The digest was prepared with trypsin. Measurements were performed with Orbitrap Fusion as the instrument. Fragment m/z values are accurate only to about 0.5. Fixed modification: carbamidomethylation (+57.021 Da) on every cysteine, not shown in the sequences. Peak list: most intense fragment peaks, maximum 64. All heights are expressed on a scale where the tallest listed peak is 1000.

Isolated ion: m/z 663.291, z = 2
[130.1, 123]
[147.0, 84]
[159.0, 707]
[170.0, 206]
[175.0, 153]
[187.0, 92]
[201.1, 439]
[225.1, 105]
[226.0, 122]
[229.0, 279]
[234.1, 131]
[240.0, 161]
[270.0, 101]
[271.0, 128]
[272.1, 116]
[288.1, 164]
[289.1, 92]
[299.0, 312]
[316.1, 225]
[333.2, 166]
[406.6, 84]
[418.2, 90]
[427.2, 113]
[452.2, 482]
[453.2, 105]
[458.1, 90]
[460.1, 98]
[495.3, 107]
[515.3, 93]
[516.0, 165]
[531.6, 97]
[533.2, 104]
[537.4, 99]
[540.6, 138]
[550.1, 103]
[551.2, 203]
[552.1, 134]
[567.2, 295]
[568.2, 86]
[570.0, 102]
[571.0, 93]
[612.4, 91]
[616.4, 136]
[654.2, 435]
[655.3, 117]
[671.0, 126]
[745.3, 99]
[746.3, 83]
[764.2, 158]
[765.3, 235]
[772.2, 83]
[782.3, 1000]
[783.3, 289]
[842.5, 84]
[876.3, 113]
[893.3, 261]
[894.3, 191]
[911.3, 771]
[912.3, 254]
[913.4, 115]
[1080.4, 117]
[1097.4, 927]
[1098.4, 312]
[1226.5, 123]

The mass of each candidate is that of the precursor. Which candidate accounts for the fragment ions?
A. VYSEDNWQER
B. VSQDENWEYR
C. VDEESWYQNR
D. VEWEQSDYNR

D
Matched fragment ions of the b and y series: 3 for A, 4 for B, 5 for C and 10 for D.

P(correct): 0.99
Interpreted peaks: y6 (782.3), y8 (1097.4), y7 (911.3), immonium W (159.0), y3 (452.2), a2 (201.1), y8 M+1 (1098.4), y4 (567.2), y6 M+1 (783.3), b2 (229.0), y7-H2O (893.3), y7 M+1 (912.3), y6-NH3 (765.3), y1 (175.0), y2-H2O (271.0), y9 (1226.5), y8-NH3 (1080.4), y3 M+1 (453.2), y2 (289.1), y4 M+1 (568.2)